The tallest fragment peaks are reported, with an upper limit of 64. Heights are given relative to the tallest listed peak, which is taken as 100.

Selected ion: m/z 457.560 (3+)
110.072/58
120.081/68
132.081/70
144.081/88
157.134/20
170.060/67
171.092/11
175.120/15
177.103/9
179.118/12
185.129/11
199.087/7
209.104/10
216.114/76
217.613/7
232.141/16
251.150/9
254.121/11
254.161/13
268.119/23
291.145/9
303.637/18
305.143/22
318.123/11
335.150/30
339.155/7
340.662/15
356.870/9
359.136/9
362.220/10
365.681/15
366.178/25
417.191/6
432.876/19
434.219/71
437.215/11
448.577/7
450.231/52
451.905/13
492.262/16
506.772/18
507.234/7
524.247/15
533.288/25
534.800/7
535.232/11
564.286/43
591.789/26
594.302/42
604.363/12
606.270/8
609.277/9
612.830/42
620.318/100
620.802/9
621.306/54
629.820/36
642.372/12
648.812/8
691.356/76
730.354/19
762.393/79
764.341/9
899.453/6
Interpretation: [Carbamidomethyl]-WDLHAASVVC[Carbamidomethyl]R (prob. 75%) or WD[Carbamidomethyl]LHAASVVC[Carbamidomethyl]R (prob. 10%)
Protein: Lysyl oxidase homolog 3 (LOXL3, P58215) | Residues: 336-346 | Organism: Homo sapiens
Identified fragments, taking the likeliest candidate: imm. H 110.072 | y1 175.120 | HA internal 209.104 | a1 216.114 | y3++ 217.613 | LH internal 251.150 | b4++ 305.143 | y2-NH3 318.123 | y2 335.150 | b5++ 340.662 | b2 359.136 | DLH internal 366.178 | y3-NH3 417.191 | y3 434.219 | DLHA internal 437.215 | y8++ 450.231 | y9++ 506.772 | y4 533.288 | y10++ 564.286 | b4 609.277 | y5 620.318 | y6 691.356 | y7 762.393 | y8 899.453

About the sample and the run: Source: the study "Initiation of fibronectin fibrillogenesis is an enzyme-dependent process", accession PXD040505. organism=Homo sapiens. The study asks whether fibronectin fibril formation starts with an enzyme-dependent step before force transmission, namely fibronectin oxidation by lysyl oxidase family members. Mass spectrometry was used to detect oxidation of lysine residues on fibronectin. Protein digestion was performed with trypsin. Ions fragmented via HCD.